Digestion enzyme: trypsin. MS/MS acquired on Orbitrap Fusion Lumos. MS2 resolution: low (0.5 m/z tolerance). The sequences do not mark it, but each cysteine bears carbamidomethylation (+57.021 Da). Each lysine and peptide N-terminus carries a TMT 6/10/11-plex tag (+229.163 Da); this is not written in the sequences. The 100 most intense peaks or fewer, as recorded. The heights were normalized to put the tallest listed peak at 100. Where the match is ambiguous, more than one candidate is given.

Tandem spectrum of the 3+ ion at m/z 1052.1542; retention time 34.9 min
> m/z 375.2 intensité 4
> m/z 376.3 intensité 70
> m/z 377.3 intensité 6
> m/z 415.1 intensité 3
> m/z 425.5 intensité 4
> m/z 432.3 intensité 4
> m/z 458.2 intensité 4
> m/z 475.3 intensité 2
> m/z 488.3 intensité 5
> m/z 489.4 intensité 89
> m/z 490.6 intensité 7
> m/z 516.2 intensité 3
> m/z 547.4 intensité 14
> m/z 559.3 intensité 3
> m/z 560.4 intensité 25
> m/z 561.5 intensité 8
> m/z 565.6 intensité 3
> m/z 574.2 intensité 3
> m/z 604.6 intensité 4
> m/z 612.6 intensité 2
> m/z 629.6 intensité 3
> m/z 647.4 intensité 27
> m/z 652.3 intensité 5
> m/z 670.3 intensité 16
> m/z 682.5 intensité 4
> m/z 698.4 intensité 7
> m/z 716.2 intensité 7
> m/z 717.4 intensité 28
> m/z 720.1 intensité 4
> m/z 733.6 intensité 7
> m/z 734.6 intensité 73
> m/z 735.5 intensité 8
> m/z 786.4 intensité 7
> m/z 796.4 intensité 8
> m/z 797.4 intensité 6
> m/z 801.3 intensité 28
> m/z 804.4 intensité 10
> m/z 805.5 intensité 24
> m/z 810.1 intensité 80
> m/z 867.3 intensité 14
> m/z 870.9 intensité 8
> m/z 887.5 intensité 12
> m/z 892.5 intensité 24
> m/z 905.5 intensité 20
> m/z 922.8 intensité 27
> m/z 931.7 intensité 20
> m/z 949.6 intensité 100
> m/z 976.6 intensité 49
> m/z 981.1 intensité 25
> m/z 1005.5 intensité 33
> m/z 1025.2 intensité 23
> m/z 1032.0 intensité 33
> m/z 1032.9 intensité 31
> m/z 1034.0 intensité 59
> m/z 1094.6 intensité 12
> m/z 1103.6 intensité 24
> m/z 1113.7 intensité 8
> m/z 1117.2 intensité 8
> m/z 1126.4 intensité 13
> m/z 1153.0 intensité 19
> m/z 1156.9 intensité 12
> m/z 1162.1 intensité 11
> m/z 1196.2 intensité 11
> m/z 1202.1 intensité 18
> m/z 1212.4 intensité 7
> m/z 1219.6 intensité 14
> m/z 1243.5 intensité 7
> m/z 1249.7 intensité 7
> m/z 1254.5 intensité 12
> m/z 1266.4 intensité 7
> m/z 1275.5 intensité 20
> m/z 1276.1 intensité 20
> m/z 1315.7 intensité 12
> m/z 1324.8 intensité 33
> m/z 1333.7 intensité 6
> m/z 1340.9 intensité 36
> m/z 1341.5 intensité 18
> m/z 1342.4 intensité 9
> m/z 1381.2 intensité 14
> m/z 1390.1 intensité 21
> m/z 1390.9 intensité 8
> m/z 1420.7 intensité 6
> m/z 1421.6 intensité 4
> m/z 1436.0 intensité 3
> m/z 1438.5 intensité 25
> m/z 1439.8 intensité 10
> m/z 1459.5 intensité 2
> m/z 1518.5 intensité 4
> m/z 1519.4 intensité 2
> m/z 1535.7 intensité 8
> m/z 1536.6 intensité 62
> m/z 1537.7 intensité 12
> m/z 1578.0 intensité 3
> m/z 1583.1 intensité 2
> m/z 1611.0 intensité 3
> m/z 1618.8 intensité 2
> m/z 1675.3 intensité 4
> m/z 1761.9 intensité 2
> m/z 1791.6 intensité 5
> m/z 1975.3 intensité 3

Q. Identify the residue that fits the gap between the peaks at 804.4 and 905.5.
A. Gap: 101.1 | Match: threonine (T) | Residue mass: 101.0

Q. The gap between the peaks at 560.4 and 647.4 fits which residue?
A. Observed difference: 87.0. Matching residue: serine (S). Residue mass: 87.0.

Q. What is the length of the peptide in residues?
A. It has 27 residues.

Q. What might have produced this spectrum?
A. SDDGLSTAS(+79.97)S(+79.97)PEPGTSDLVGSASSALK (0.95)

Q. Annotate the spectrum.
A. y1 (376.3), y1+i (377.3), b2 (432.3), y8^2 (475.3), y2 (489.4), b3 (547.4), y3 (560.4), y3+i (561.5), y4 (647.4), y12^2 (682.5), b5 (717.4), y5 (734.6), y5+i (735.5), b6-H2O (786.4), b6 (804.4), y6 (805.5), y15^2 (810.1), b15-H2O^2 or b7-H2O (887.5), y7 (892.5), b7 (905.5), y8 (949.6), b8 (976.6), b19-H2O^2 (1094.6), b19^2 (1103.6), b21-H3PO4^2 or b9-NH3 (1126.4), b22-H3PO4^2 (1162.1), b22-H2O^2 (1202.1), y22^2 (1219.6), b23^2 (1254.5), y23^2 (1276.1), b25-H2O^2 (1324.8), b25^2 (1333.7), b26-H3PO4^2 (1341.5), b26-H2O^2 (1381.2), b26^2 (1390.1), b12-H2O (1518.5), b12-H2O+i (1519.4), b13-H3PO4 (1535.7), b12 (1536.6), b12+i (1537.7), y15 (1618.8), b15 (1791.6)

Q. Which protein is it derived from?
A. BCL11 transcription factor A (BCL11A, Q9H165), residues 438 to 464.

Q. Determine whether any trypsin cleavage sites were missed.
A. The peptide contains none.

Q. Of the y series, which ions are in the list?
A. y1, y2, y3, y4, y5, y6, y7, y8, y12, y15, y22 and y23.

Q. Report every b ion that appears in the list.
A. b2, b3, b5, b6, b7, b8, b12, b15, b19, b23, b25 and b26.